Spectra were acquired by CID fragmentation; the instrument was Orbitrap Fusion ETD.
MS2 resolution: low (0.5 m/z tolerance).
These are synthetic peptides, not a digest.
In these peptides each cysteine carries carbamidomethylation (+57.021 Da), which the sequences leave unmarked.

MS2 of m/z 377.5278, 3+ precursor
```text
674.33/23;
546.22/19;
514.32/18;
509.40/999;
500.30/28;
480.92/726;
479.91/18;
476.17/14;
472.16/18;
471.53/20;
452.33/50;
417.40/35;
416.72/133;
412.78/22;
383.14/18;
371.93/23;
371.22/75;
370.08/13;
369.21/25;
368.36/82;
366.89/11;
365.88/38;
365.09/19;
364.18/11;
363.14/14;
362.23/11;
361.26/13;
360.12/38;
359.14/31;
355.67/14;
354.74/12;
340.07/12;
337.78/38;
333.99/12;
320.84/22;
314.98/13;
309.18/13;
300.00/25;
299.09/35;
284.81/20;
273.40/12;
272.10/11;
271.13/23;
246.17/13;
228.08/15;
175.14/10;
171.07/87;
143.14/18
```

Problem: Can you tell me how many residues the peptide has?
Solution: Residue count: 12.

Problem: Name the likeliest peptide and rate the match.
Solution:
#1 LGGASAGAYHAR (confidence 0.99)

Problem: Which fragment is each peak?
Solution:
171.07,b2+
271.13,a4+
299.09,b4+
337.78,y6++
368.36,b5-H2O+
369.21,b5-H2O+ iso1
416.72,y8++
452.33,y9++
480.92,y10++
500.30,y11-H2O++
509.40,y11++
674.33,y6+

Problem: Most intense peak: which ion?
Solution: Identity of m/z 509.40: y11++ - the last 11 residues (GGASAGAYHAR), charge 2+.